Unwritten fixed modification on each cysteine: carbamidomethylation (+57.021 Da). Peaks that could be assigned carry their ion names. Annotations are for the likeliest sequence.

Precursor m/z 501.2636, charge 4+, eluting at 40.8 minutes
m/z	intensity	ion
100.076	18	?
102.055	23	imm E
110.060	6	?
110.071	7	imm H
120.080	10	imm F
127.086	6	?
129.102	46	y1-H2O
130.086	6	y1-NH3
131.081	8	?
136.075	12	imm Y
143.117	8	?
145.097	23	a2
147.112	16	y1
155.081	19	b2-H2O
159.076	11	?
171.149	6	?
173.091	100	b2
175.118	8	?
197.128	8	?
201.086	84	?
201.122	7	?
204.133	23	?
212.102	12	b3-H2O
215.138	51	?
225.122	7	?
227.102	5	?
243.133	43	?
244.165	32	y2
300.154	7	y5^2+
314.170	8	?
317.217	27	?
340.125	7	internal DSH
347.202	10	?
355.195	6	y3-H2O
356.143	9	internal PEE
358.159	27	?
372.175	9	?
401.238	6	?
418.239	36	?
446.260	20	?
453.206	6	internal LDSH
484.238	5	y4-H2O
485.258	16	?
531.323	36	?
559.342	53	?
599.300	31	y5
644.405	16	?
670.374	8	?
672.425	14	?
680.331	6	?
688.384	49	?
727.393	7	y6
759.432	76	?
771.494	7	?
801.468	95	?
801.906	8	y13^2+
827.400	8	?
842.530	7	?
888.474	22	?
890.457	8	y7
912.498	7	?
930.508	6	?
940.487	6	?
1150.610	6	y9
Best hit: ATGGLDSHIFIYKPEEPK [90%]
Modified residues: none | Molecular formula: C92H140N22O28 | Calculated monoisotopic mass: 2001.0207 Da | Precursor error: +2.3 ppm | Cleavages seen: 8 of 17 | From protein: Actin-interacting protein 1 (LOC116298675, A0A6P8ICY5) | Observed mass: 2001.025 Da

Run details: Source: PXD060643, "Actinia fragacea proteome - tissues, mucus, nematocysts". The material is from Actinia fragacea. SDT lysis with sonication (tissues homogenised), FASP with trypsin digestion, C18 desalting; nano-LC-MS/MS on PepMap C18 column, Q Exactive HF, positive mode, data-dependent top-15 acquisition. The sample: extract: SDT buffer protein extract, trypsin digest. Digestion was done with trypsin. The spectra were recorded on Q Exactive HF.